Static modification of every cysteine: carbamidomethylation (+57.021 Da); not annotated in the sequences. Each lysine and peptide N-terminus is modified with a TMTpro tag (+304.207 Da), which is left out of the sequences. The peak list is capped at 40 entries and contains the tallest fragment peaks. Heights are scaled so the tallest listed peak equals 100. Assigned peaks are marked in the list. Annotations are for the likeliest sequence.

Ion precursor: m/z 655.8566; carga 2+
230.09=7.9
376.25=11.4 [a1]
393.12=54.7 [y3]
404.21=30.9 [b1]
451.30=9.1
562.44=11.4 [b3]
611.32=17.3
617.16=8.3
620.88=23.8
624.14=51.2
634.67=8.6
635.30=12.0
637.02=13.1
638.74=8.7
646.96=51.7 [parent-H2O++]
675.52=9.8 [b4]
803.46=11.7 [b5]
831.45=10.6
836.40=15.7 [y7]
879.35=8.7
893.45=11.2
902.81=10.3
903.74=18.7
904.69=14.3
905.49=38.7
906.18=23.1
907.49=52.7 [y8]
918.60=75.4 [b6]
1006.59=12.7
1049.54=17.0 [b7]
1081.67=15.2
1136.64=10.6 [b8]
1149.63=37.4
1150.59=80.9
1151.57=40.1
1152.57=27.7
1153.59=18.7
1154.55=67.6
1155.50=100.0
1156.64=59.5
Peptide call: VASLQDMSR
Probability: 0.99
PTMs: only the fixed ones
Error: +0.1 ppm
Explained intensity: 32%
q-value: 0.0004
From protein: Nesprin-1 (Syne1, Q6ZWR6)
Position in protein: 8611-8619

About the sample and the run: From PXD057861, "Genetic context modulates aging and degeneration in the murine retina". The sample derives from Mus musculus. The sample: material: retina; mixed conditions: nine mouse strains at 4, 12 and 18 months, both sexes, plus pooled carrier channel. Proteolytic enzyme: trypsin. Fragmentation by CID; spectra measured on Orbitrap Eclipse. Expect fragment mass errors of up to 0.5 m/z.